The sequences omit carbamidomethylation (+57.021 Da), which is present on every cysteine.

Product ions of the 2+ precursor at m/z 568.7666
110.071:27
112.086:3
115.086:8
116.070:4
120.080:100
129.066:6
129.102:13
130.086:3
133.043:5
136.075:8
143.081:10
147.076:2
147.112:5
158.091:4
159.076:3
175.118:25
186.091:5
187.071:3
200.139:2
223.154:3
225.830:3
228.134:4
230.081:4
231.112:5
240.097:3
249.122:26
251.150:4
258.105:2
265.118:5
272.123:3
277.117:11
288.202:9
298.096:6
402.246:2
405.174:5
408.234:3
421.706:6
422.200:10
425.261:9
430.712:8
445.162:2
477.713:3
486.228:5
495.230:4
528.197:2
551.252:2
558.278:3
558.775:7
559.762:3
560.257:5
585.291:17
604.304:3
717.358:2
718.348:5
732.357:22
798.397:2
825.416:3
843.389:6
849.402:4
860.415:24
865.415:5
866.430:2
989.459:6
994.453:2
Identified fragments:
| m/z | ion |
|---|---|
| 175.118 | y(1) +R |
| 288.202 | y(2) +L |
| 425.261 | y(3) +H |
| 585.291 | y(4) +C |
| 732.357 | y(5) +F |
| 860.415 | y(6) +Q |
| 430.712 | y(6)(2+) |
| 989.459 | y(7) +E |
| 495.230 | y(7)(2+) |
| 277.117 | b(2) +FE |
| 405.174 | b(3) +Q |
| 158.091 | y(1)-NH3 |
| 408.234 | y(3)-NH3 |
| 843.389 | y(6)-NH3 |
| 422.200 | y(6)-NH3(2+) |
| 486.228 | y(7)-H2O(2+) |
| 249.122 | a(2) |
| 559.762 | p-H2O(2+) |
| 560.257 | p-NH3(2+) |
| 223.154 | HL-CO internal |
| 240.097 | EQ-H2O internal |
| 251.150 | HL internal |
| 258.105 | EQ internal |
| 298.096 | CH internal |
| 445.162 | FCH internal |
| 110.071 | immonium H |
| 112.086 | immonium R-NH3 |
| 120.080 | immonium F |
| 133.043 | immonium C(cam) |
Putative peptide: FEQFCHLR, probability 0.99
Modifications: only the fixed ones; Elemental formula: C51H73N15O13S; Mass error: -4.1 ppm; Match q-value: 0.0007; Taxon: Homo sapiens; Neutral mass: 1135.519 Da

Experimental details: Organism: Homo sapiens. Sample conditions: strain: Expi293F; material: purified recombinant PBAF complex bound to acetylated nucleosome; treatment: DSS cross-linking with ADP-BeF3. The protease used was trypsin. The mass spectrometer used was Q Exactive, with HCD as the fragmentation method.